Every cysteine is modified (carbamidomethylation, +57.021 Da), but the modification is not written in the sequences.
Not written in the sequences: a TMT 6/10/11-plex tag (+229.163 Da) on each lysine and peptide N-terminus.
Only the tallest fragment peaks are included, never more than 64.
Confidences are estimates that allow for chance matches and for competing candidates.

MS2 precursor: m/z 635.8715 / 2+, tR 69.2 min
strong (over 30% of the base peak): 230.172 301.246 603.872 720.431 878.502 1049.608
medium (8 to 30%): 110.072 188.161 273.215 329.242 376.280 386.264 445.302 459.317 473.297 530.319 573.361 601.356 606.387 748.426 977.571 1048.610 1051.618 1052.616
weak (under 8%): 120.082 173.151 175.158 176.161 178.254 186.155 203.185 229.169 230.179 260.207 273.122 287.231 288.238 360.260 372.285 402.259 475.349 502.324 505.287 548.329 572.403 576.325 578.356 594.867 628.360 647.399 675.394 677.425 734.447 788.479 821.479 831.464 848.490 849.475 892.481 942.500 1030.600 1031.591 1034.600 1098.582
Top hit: VGSGAFM(+15.99)K
Estimated confidence: 99%
Next best: none close
Mods: oxidation on M7
Intensity explained: 66%
Bonds covered: 7 of 7
Protein match: Pyrimidine-nucleoside phosphorylase (Dhaf_3447, B8FPN3)
Residues: 202-209
Observed mass: 1269.728 Da
Fragment annotation: imm F (120.082) | intact tag (230.172) | internal GSGA (273.122) | a1 (301.246) | b1 (329.242) | y1 (376.280) | b2 (386.264) | a3 (445.302) | y2-64 (459.317) | b3 (473.297) | a4 (502.324) | b4 (530.319) | a5 (573.361) | b5 (601.356) | prec-64^2 (603.872) | y3-64 (606.387) | y4-64 (677.425) | a6 (720.431) | y5-64 (734.447) | b6 (748.426) | y6-64 (821.479) | b7-64 (831.464) | y7-64 (878.502) | y7 (942.500)

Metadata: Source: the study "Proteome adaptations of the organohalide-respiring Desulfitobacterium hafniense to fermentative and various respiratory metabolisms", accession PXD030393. Sample organism: Desulfitobacterium hafniense DCB-2. Sample details: strain: DCB-2; material: cells; extract: OFF-Gel peptide fraction; fraction: 12. The proteins were cleaved with trypsin. Acquisition: HCD on Orbitrap Fusion Lumos.